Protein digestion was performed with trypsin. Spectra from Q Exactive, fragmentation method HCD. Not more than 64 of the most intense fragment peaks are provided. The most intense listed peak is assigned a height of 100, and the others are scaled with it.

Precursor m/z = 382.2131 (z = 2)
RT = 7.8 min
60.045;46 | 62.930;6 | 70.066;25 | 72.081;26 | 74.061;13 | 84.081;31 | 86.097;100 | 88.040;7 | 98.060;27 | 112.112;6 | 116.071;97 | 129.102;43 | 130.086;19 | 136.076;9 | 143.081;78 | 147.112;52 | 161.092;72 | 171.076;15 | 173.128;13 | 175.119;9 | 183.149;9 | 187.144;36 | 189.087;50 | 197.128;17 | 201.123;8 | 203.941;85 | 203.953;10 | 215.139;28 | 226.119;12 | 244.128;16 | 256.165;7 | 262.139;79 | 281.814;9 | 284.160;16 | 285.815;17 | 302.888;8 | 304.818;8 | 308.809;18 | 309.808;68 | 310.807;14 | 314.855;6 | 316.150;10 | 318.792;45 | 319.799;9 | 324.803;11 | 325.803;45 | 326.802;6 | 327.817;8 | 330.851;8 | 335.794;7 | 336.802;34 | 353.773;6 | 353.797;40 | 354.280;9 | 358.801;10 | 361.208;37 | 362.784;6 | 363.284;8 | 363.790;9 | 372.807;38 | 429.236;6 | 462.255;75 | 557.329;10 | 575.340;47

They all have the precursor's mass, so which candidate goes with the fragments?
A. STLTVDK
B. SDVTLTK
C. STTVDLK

A, i.e. STLTVDK. Ion types: b and y; matched: 6 for A, 1 for B and 3 for C.

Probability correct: 99%
Interpreted peaks: 147.112 -> y1, 262.139 -> y2, 361.208 -> y3, 462.255 -> y4, 575.340 -> y5, 189.087 -> b2, 129.102 -> y1-H2O, 130.086 -> y1-NH3, 244.128 -> y2-H2O, 557.329 -> y5-H2O, 171.076 -> b2-H2O, 284.160 -> b3-H2O, 60.045 -> a1, 161.092 -> a2, 316.150 -> int TVD, 429.236 -> int LTVD, 72.081 -> imm. V, 74.061 -> imm. T, 84.081 -> imm. K-NH3, 86.097 -> imm. L/I, 88.040 -> imm. D